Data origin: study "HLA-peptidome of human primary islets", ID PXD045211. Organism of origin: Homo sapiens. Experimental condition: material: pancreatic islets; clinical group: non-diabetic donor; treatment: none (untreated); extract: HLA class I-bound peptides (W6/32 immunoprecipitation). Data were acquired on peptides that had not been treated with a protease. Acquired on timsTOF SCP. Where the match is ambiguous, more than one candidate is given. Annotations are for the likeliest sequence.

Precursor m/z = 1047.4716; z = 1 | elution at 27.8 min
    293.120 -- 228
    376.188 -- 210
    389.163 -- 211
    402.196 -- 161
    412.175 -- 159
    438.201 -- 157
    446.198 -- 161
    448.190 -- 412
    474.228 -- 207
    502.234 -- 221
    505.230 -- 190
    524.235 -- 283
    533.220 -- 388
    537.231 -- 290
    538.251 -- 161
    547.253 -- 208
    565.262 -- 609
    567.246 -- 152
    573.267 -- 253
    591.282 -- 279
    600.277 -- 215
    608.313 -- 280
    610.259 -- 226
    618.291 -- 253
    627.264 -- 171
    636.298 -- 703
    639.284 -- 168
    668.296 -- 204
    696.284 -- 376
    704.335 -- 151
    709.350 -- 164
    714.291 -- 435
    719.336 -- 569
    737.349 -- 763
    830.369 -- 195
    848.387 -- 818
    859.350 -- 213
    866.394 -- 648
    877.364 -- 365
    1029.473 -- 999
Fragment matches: {"389.163": "int(SATE)", "412.175": "y_3", "547.253": "b_6-H2O", "565.262": "b_6", "608.313": "a_7", "618.291": "b_7-H2O", "627.264": "y_6", "636.298": "b_7", "696.284": "y_7-H2O", "709.350": "a_8", "714.291": "y_7", "719.336": "b_8-H2O", "737.349": "b_8", "848.387": "b_9-H2O", "859.350": "y_8-H2O", "866.394": "b_9", "877.364": "y_8", "1029.473": "precursor-H2O"}
Proposed sequence: VAYSGSATEY
Estimated confidence: 0.99
Calculated monoisotopic mass: 1046.4557 Da; Share of listed intensity explained: 62%; Bonds covered: 7 of 9; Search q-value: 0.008; Protein match: Fibronectin type III domain-containing protein 3B (FNDC3B, Q53EP0); Protein positions: 623-632; Organism: Homo sapiens